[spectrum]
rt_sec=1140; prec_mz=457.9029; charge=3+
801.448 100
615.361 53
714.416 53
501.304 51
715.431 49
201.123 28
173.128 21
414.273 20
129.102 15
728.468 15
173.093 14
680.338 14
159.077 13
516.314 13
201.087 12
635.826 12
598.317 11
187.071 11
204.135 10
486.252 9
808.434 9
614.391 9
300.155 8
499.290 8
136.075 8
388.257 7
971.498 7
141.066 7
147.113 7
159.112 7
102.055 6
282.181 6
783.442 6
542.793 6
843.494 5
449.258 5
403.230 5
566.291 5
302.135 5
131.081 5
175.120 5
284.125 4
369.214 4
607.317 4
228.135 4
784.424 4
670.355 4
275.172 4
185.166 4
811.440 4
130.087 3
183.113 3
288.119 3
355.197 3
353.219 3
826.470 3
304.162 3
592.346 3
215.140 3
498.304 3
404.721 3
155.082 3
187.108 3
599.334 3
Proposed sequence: TGEIYKNYVER
Estimated confidence: firm, 99%
Modified residues: none | Chemical formula: C61H94N16O20 | Backbone bonds with an ion: 10 of 10 | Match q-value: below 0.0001 | Species: Cellulophaga lytica | Order taken from the database: none
Explained peaks: y5 680.338 | b2 159.077 | y10^2+ 635.826 | y7^2+ 486.252 | y6 808.434 | imm(Y) 136.075 | y7 971.498 | b2-18 141.066 | imm(E) 102.055 | y8^2+ 542.793 | y3 403.230 | y4 566.291 | a2 131.081 | y1 175.120 | y9^2+ 607.317 | b3 288.119 | y2 304.162 | y6^2+ 404.721
Further peaks fit a co-eluting peptide: ISVNSPIGK [z=2] - y1 147.113 | b2 201.123 | y2 204.135 | y4 414.273 | y5 501.304 | b6 598.317 | y7 714.416 | y8 801.448

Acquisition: Species listed for the study: Cellulophaga lytica and Pseudosulfitobacter pseudonitzschiae. Recorded for this sample: material: cells from agar colonies; medium: RMAR agar (1.2% agar). Cleaved with trypsin. The mass spectrometer used was Orbitrap Exploris 480, with HCD as the fragmentation method.